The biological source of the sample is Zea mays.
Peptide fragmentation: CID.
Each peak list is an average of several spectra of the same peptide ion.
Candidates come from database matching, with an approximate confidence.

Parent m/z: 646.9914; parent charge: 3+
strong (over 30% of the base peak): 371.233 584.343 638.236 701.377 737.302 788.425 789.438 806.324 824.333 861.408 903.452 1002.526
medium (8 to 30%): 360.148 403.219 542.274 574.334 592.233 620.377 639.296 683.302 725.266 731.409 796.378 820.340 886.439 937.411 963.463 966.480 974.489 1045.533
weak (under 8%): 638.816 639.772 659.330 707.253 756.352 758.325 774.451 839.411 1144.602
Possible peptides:
  PDFYDVSLVDGFNVPVR (0.99)
Mods: none
Calculated monoisotopic mass: 1937.9523 Da
Matched intensity: 63%
Peak assignments:
  371.23 y3+
  584.34 y5+
  731.41 y6+
  788.43 y7+
  903.45 y8+
  1002.53 y9+
  360.15 b3+
  638.24 b5+
  737.30 b6+
  824.33 b7+
  937.41 b8+
  806.32 b7-H2O+
  789.44 y7+ iso1